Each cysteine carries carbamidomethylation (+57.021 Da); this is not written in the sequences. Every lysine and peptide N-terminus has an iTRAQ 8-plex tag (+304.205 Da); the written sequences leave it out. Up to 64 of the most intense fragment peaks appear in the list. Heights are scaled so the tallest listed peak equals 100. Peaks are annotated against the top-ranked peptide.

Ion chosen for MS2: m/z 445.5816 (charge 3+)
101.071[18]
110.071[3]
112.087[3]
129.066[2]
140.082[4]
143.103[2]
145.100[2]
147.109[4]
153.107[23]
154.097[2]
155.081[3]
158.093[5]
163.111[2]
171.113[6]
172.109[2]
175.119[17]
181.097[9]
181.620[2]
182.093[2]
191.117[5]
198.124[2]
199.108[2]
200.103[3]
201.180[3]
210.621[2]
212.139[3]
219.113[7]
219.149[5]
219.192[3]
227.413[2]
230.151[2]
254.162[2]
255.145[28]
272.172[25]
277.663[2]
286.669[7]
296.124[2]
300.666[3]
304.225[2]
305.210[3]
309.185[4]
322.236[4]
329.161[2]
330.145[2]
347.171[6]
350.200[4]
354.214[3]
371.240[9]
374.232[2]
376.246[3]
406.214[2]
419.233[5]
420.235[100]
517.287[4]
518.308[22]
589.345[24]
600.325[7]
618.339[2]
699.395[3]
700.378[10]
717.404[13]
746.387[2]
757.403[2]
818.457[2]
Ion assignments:
- 175.119: y1
- 272.172: y2
- 371.240: y3
- 518.308: y4
- 589.345: y5
- 717.404: y6
- 818.457: y7
- 420.235: b1
- 517.287: b2
- 618.339: b3
- 158.093: y1-NH3
- 254.162: y2-H2O
- 255.145: y2-NH3
- 354.214: y3-NH3
- 700.378: y6-NH3
- 600.325: b3-H2O
- 171.113: internal PT-CO
- 172.109: internal QA-CO
- 181.097: internal PT-H2O
- 191.117: internal AF-CO
- 199.108: internal PT
- 200.103: internal QA
- 219.113: internal AF
- 347.171: internal QAF
- 101.071: Imm-Q
- 112.087: Imm-R-NH3
- 305.210: cleaved tag
Peptide call: DPTQAFVPR (confidence 0.99)
Monoisotopic mass: 1333.7297 Da
Order not fixed by the main ion series: none

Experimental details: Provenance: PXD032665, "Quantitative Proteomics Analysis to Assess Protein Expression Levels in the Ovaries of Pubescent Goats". The sample originates from Capra hircus. Experimental condition: strain: Anhui white goat; material: ovary; itraq mix: prepubertal and pubertal ovaries. Digestion enzyme: trypsin. Data were collected on Q Exactive HF.